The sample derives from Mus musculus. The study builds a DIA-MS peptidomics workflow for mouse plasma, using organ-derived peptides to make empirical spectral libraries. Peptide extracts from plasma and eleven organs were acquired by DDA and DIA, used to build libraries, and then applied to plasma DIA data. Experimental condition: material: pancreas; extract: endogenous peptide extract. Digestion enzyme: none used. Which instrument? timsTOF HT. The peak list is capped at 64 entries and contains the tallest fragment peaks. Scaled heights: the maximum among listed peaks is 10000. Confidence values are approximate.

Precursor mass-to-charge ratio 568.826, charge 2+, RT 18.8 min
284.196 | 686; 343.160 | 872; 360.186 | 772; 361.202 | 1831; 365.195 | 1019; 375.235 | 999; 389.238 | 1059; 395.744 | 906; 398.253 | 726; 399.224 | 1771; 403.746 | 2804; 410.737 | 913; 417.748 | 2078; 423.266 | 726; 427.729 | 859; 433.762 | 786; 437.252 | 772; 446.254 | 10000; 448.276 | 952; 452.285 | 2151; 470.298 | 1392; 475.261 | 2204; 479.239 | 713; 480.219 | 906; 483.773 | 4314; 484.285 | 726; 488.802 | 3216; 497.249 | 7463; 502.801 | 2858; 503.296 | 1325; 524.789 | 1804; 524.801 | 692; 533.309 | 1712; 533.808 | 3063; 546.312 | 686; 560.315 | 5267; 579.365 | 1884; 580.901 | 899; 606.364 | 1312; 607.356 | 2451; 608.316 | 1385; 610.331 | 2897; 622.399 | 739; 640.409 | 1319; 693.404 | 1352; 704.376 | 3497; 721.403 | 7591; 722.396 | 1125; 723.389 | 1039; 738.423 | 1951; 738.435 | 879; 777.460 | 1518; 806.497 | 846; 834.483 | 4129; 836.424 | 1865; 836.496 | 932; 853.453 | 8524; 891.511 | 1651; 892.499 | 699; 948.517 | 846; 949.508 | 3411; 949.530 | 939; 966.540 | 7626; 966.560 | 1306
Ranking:
1) AVLDKLHNLN - firm
Share of listed intensity explained: 64%; Cleavages seen: 9 of 9; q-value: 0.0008; Stretches of unproven order: none
Peaks accounted for: b3 (284.196) | y3-NH3 (343.160) | y3 (360.186) | y6-NH3++ (361.202) | LHN internal (365.195) | b7++ (389.238) | b4 (399.224) | b8-H2O++ (437.252) | b8++ (446.254) | LDKL internal (470.298) | y8-NH3++ (475.261) | y4-H2O (479.239) | y4-NH3 (480.219) | y8++ (483.773) | y4 (497.249) | b9++ (502.801) | y9-NH3++ (524.789) | y9++ (533.309) | precursor-NH3++ (560.315) | y5 (610.331) | b6-H2O (622.399) | b6 (640.409) | y6-NH3 (721.403) | y6 (738.423) | b7 (777.460) | y7-NH3 (836.424) | y7 (853.453) | b8 (891.511) | y8-H2O (948.517) | y8-NH3 (949.508) | y8 (966.540)